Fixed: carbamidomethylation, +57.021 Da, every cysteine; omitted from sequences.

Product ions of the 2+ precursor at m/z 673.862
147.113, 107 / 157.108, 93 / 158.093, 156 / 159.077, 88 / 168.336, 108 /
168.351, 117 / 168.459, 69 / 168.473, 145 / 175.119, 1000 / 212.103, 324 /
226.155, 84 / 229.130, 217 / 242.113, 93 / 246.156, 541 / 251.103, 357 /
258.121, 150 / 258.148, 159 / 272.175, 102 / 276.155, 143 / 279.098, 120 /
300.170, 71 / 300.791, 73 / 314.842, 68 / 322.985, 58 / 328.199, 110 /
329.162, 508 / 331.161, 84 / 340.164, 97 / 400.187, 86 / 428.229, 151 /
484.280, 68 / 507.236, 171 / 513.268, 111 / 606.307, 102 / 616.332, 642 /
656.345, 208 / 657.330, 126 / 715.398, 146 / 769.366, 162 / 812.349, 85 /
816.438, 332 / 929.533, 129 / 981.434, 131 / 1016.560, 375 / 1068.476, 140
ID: ASATSLTVPKDEK
Chance of being right: 99%
PTMs: none; Elemental formula: C57H99N15O22; Intensity explained: 32%; Cleavages seen: 8 of 12; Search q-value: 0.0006; Species: Rattus norvegicus; Neutral mass: 1345.709 Da
Annotated peaks: 147.113 is y1, 159.077 is b2, 212.103 is b3-18, 258.148 is y2-18, 276.155 is y2, 331.161 is b4, 400.187 is b5-18, 513.268 is b6-18, 616.332 is y5, 715.398 is y6, 816.438 is y7, 929.533 is y8, 1016.560 is y9

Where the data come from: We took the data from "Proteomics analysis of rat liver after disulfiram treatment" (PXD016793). Organism(s): Rattus norvegicus. Sample conditions: strain: Sprague-Dawley; material: liver; treatment: none (standard diet alone); dose: 0 mg/kg body weight; medium: standard diet; time: 12 weeks. Proteins were subjected to digestion with trypsin. For these measurements the instrument was Q Exactive and fragmentation was done by HCD.